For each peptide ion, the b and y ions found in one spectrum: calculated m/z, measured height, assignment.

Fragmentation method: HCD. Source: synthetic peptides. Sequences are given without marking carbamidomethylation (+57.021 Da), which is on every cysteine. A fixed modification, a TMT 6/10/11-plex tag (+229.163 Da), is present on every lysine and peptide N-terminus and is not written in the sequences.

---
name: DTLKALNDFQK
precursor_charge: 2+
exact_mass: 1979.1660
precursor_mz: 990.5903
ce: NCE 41
peak_list:
- [345.197, 4799, "b1"]
- [376.276, 9599, "y1"]
- [446.245, 5497, "b2"]
- [494.316, 500, "b5^2+"]
- [504.334, 3200, "y2"]
- [550.858, 500, "b6^2+"]
- [559.329, 3100, "b3"]
- [607.879, 600, "b7^2+"]
- [651.403, 9999, "y3"]
- [665.393, 4199, "b8^2+"]
- [711.429, 800, "y8^2+"]
- [738.927, 500, "b9^2+"]
- [766.430, 1899, "y4"]
- [818.495, 2700, "y10^2+"]
- [880.473, 3000, "y5"]
- [916.587, 8998, "b4"]
- [987.624, 5097, "b5"]
- [993.557, 2199, "y6"]
- [1064.594, 3601, "y7"]
- [1100.708, 2700, "b6"]
- [1214.751, 2199, "b7"]
- [1329.778, 5898, "b8"]
- [1421.852, 1000, "y8"]
- [1476.846, 700, "b9"]
- [1604.905, 600, "b10"]

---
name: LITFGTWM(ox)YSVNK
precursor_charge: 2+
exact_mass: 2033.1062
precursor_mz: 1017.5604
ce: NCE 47
peak_list:
- [343.254, 9999, "b1"]
- [376.276, 1899, "y1"]
- [456.338, 4399, "b2"]
- [490.319, 1800, "y2"]
- [557.386, 2600, "b3"]
- [589.387, 900, "y3"]
- [704.454, 700, "b4"]
- [761.476, 1300, "b5"]
- [839.482, 400, "y5"]
- [862.524, 700, "b6"]
- [1048.603, 100, "b7"]

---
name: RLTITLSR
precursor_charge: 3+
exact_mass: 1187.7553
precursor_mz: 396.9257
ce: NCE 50
peak_list:
- [175.119, 9999, "y1"]
- [193.639, 4899, "b1^2+"]
- [250.181, 300, "b2^2+"]
- [262.151, 3601, "y2"]
- [300.705, 1700, "b3^2+"]
- [375.235, 1999, "y3"]
- [386.271, 1400, "b1"]
- [476.283, 2700, "y4"]
- [499.355, 300, "b2"]
- [589.367, 500, "y5"]
- [600.403, 500, "b3"]
- [690.414, 400, "y6"]
- [803.499, 200, "y7"]